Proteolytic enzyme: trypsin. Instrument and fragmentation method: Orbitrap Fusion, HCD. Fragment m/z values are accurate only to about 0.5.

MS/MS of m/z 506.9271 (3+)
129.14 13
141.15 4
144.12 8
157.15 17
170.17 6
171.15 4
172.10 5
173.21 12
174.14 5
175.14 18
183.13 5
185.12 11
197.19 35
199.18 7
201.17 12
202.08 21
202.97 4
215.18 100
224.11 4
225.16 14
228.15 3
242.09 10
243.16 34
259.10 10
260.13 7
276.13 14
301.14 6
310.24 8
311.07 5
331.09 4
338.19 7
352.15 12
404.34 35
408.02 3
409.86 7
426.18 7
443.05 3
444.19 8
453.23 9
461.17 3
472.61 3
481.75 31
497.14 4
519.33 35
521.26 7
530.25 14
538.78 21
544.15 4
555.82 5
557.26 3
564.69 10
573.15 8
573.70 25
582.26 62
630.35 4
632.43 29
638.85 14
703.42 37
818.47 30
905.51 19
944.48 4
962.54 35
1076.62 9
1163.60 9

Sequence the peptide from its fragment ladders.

Since the precursor at m/z 506.9271 has charge 3+, its neutral mass is 1517.759 Da.

Beginning at water plus a proton (19.018), read the y ions from the C-terminus:
y1 175.14: +156.12 = R
y2 276.13: +100.99 = T
y3 404.34: +128.21 = K/Q
y4 519.33: +114.99 = D
y5 632.43: +113.10 = L/I
y6 703.42: +70.99 = A
y7 818.47: +115.05 = D
y8 905.51: +87.04 = S
y9 962.54: +57.03 = G
y10 1076.62: +114.08 = N
y11 1163.60: +86.98 = S
The gap from the last y ion to the whole peptide (MH+) is 355.17, which corresponds to a stretch that the mass alone does not identify

We read the b series from the N-terminus, starting from a proton (1.007):
b2 243.16: +242.15 = possibly E + L/I, or K/Q + N
b 557.26: +314.10 = possibly K/Q + W

Given the precursor mass, the b ion at 243.16 and the y ion at 1163.60 break bonds that are 113.01 apart: L/I

What the steps support is [242.15 Da]LSNGSDALD(K/Q)TR; they leave the rest open. L = Leu or Ile.

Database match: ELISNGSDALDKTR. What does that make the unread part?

The gap of 242.15 is EL, calculated 242.127.
Peptide mass: 1517.769 Da (calculated).

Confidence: high, 99%
Peaks accounted for:
mz,ion
215.18,a(2)
582.26,y(11)^2
703.42,y(6)
404.34,y(3)
962.54,y(9)
519.33,y(4)
243.16,b(2)
481.75,y(9)^2
818.47,y(7)
632.43,y(5)
538.78,y(10)^2
905.51,y(8)
175.14,y(1)
157.15,y(1)-H2O
638.85,y(12)^2
225.16,b(2)-H2O
530.25,y(10)-NH3^2 or y(10)-H2O^2
276.13,y(2)
352.15,y(6)^2
259.10,y(2)-NH3
453.23,y(8)^2
1163.60,y(11)
1076.62,y(10)
409.86,y(7)^2
338.19,b(3)-H2O
944.48,y(9)-H2O
557.26,b(5)